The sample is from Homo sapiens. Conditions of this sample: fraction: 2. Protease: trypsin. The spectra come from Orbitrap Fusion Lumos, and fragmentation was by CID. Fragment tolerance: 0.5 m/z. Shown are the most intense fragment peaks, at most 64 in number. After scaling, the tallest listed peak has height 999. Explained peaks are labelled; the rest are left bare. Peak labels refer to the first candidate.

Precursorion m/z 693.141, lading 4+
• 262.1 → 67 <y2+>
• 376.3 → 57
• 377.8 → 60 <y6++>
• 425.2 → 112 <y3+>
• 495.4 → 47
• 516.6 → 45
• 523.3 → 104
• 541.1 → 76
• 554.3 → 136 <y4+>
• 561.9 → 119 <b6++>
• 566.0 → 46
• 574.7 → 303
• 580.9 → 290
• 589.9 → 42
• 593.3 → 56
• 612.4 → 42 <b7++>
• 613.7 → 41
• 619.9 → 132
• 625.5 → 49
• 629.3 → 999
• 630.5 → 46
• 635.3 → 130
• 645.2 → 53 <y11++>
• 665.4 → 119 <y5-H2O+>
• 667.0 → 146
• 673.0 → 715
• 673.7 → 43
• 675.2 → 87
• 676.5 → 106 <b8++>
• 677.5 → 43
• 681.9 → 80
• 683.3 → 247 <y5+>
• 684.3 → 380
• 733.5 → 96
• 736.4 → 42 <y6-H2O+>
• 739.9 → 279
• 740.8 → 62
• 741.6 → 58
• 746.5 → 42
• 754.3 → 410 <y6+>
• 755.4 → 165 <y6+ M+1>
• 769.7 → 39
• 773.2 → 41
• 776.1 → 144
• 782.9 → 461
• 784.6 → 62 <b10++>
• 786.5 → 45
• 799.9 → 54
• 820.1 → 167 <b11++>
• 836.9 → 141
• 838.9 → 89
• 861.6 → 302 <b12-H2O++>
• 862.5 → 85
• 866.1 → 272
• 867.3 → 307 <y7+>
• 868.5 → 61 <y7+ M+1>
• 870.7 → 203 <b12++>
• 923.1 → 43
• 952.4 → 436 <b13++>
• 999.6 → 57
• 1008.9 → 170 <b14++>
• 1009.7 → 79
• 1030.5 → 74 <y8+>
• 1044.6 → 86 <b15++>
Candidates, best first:
1. (tmt)-IIK(tmt)PVLTQESATYIAEEYSR (very high)
PTMs: a TMT 6/10/11-plex tag on the N-terminus and a TMT 6/10/11-plex tag on K3 | Formula: C120[13C]8H207N27[15N]2O38 | Monoisotopic mass: 2768.5366 Da | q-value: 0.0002 | Protein match: DNA replication licensing factor MCM3 (MCM3, P25205) | Location: 577-596 | Organism: Homo sapiens | Measured neutral mass: 2768.535 Da | Residues the ladder does not order: I1-L6, S19-R20